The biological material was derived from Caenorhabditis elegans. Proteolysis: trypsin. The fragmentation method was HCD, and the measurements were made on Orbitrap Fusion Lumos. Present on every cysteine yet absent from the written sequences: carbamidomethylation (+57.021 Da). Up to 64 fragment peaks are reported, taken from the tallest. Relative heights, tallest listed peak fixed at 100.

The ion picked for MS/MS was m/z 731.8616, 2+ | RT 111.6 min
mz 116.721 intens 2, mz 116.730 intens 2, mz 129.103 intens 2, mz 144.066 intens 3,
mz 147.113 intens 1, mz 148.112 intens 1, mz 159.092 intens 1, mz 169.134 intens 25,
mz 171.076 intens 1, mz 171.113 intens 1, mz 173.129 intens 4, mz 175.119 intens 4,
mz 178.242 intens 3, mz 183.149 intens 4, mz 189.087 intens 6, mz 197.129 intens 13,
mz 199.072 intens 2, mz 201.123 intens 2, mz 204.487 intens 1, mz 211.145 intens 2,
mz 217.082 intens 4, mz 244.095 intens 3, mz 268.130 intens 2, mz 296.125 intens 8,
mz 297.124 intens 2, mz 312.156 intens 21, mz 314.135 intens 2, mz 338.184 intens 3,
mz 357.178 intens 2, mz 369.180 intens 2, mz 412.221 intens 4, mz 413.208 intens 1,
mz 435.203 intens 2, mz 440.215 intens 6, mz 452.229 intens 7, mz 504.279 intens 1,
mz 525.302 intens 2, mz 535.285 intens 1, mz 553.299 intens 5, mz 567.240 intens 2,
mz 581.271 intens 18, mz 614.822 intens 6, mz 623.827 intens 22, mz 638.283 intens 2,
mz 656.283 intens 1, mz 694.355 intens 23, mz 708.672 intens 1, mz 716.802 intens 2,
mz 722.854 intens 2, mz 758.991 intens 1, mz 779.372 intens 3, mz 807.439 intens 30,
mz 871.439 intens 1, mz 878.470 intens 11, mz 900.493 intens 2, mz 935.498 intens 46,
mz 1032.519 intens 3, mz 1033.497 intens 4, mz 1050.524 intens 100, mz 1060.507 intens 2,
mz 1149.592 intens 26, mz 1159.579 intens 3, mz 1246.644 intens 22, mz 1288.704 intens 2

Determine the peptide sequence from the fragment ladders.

Precursor m/z = 731.8616, charge = 2+, neutral mass = 1461.709 Da.

y ions, from the C-terminus, starting at water plus a proton (19.018):
y1 175.119: +156.101 = R
y2 338.184: +163.065 = Y
y3 452.229: +114.045 = N
y4 581.271: +129.042 = E
y5 694.355: +113.084 = L/I
y6 807.439: +113.084 = L/I
y7 878.470: +71.031 = A
y8 935.498: +57.028 = G
y9 1050.524: +115.026 = D
y10 1149.592: +99.068 = V
y11 1246.644: +97.052 = P
Gap from the last y ion to MH+: 216.07 = a gap, perhaps D + T, or E + S

With a proton (1.007) as the starting point, the b ladder from the N-terminus reads:
b2 217.082: +216.075 = a gap, perhaps D + T, or E + S
b3 314.135: +97.053 = P
b4 413.208: +99.073 = V

Combined: [216.075 Da]PVDGALLENYR. These steps give only the mass of each gap. Mass does not tell L from I, so L stands for either.

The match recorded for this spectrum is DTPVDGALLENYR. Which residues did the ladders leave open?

DT weighs 216.075, for the gap of 216.075.
Whole peptide: calculated 1461.710 Da, measured 1461.709.

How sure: high, 99%
Ion assignments:
175.119,y1 +R
338.184,y2 +Y
452.229,y3 +N
581.271,y4 +E
694.355,y5 +L
807.439,y6 +L
878.470,y7 +A
935.498,y8 +G
1050.524,y9 +D
1149.592,y10 +V
1246.644,y11 +P
623.827,y11²⁺
217.082,b2 +DT
314.135,b3 +P
413.208,b4 +V
435.203,y3-NH3
1032.519,y9-H2O
1033.497,y9-NH3
614.822,y11-H2O²⁺
199.072,b2-H2O
296.125,b3-H2O
567.240,b6-H2O
638.283,b7-H2O
189.087,a2
722.854,precursor-H2O²⁺
169.134,internal PV-CO
197.129,internal PV
244.095,internal EN
312.156,internal PVD
357.178,internal LEN
369.180,internal PVDG
440.215,internal PVDGA
553.299,internal PVDGAL